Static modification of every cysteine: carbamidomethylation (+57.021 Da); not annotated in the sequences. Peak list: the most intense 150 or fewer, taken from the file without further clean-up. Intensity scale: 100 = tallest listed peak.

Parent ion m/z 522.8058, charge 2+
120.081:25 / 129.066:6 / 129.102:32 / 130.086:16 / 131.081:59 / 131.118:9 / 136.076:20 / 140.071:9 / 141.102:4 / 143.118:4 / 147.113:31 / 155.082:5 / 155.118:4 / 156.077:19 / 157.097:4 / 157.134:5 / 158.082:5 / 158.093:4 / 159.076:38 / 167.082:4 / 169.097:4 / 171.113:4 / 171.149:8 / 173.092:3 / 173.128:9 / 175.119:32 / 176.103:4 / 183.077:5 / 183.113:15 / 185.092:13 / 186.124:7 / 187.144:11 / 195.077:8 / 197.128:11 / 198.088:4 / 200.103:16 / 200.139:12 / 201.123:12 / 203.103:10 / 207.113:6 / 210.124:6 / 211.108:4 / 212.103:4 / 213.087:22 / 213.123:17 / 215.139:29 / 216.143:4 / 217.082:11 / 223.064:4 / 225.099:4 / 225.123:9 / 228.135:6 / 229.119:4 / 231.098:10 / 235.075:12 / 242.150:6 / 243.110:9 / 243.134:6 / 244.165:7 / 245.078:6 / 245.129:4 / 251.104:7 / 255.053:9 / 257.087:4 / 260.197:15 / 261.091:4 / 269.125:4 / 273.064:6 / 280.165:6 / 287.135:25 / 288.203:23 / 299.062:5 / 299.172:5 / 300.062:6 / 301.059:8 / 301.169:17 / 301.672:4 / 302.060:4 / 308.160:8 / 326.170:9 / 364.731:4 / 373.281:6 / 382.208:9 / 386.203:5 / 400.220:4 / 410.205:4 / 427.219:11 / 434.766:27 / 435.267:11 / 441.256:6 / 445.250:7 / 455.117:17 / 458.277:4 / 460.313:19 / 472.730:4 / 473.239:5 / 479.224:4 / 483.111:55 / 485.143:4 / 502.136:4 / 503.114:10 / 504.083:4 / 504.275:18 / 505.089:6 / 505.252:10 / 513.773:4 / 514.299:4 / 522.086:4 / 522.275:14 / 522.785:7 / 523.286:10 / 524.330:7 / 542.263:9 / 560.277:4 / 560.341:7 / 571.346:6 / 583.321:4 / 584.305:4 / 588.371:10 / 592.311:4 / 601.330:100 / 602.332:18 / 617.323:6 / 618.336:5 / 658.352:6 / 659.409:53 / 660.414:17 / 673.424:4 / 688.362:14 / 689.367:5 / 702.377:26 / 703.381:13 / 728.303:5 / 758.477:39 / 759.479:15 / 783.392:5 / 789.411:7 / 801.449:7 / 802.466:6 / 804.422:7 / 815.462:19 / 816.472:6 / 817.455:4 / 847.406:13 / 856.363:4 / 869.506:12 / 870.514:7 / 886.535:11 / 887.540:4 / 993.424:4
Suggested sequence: SAQVAQSLLK (almost certain, 99%)
Modifications: none
Theoretical neutral mass: 1043.5975 Da
Precursor mass error: -0.4 ppm
Backbone bonds with an ion: 8 of 9
Neutral mass: 1043.597 Da
Explained peaks: 147.113 [y1] | 260.197 [y2] | 373.281 [y3] | 460.313 [y4] | 588.371 [y5] | 659.409 [y6] | 758.477 [y7] | 886.535 [y8] | 159.076 [b2] | 287.135 [b3] | 386.203 [b4] | 129.102 [y1-H2O] | 130.086 [y1-NH3] | 571.346 [y5-NH3] | 869.506 [y8-NH3] | 434.766 [y8-H2O²⁺] | 269.125 [b3-H2O] | 131.081 [a2] | 299.172 [internal-AQV] | 400.220 [internal-AQSL] | 435.267 [y8-H2O²⁺+i] | 660.414 [y6+i] | 759.479 [y7+i] | 870.514 [y8-NH3+i] | 887.540 [y8+i]

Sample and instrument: The sample derives from Homo sapiens. Experimental condition: strain: MOLM-14; material: cells; genotype: NRAS G12C; extract: multiplexed kinase inhibitor bead enrichment. The peptides result from digestion with trypsin. Spectra were recorded on Q Exactive HF using HCD fragmentation.